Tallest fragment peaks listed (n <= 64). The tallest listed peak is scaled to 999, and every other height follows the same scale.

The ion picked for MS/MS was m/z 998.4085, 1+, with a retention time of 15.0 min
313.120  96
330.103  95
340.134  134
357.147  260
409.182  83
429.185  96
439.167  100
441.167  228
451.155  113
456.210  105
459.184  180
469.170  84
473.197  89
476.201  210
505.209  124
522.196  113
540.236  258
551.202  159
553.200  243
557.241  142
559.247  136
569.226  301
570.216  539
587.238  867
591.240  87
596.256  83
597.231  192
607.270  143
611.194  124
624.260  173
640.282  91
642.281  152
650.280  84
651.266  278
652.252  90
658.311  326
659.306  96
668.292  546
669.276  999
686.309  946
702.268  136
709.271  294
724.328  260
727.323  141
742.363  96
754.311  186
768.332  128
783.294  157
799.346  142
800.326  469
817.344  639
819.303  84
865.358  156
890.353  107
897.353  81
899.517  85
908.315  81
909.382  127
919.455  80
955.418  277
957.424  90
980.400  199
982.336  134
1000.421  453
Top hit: TENGGQVMY [99%]
Molecular formula: C41H63N11O16S | Calculated mass: 997.4175 Da | Explained intensity: 54% | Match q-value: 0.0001 | Residues the ladder does not order: N3-G5
Peak assignments:
313.120  96 y2+
330.103  95 unknown
340.134  134 unknown
357.147  260 internal NGGQ
409.182  83 unknown
429.185  96 unknown
439.167  100 unknown
441.167  228 b5-H2O+
451.155  113 unknown
456.210  105 unknown
459.184  180 b5+
469.170  84 unknown
473.197  89 unknown
476.201  210 unknown
505.209  124 unknown
522.196  113 unknown
540.236  258 y4+
551.202  159 unknown
553.200  243 unknown
557.241  142 unknown
559.247  136 a6+
569.226  301 b6-H2O+
570.216  539 b6-NH3+
587.238  867 b6+
591.240  87 unknown
596.256  83 unknown
597.231  192 unknown
607.270  143 unknown
611.194  124 unknown
624.260  173 unknown
640.282  91 unknown
642.281  152 unknown
650.280  84 unknown
651.266  278 unknown
652.252  90 unknown
658.311  326 a7+
659.306  96 a7+ 13C
668.292  546 b7-H2O+
669.276  999 b7-NH3+
686.309  946 b7+
702.268  136 unknown
709.271  294 unknown
724.328  260 unknown
727.323  141 unknown
742.363  96 unknown
754.311  186 unknown
768.332  128 y7+
783.294  157 unknown
799.346  142 b8-H2O+
800.326  469 b8-NH3+
817.344  639 b8+
819.303  84 unknown
865.358  156 unknown
890.353  107 unknown
897.353  81 y8+
899.517  85 unknown
908.315  81 unknown
909.382  127 unknown
919.455  80 unknown
955.418  277 unknown
957.424  90 unknown
980.400  199 prec-H2O+
982.336  134 unknown
1000.421  453 unknown

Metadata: Derived from Homo sapiens. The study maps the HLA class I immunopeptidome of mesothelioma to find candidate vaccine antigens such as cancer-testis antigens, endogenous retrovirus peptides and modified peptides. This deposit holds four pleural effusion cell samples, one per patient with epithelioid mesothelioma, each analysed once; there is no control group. The sample: material: pleural effusion cells; clinical group: epithelioid malignant pleural mesothelioma; extract: HLA class I peptides (W6/32 immunoprecipitation). The spectra come from peptides that were not subjected to protease digestion. Spectra were acquired on Bruker Daltonics timsTOF series.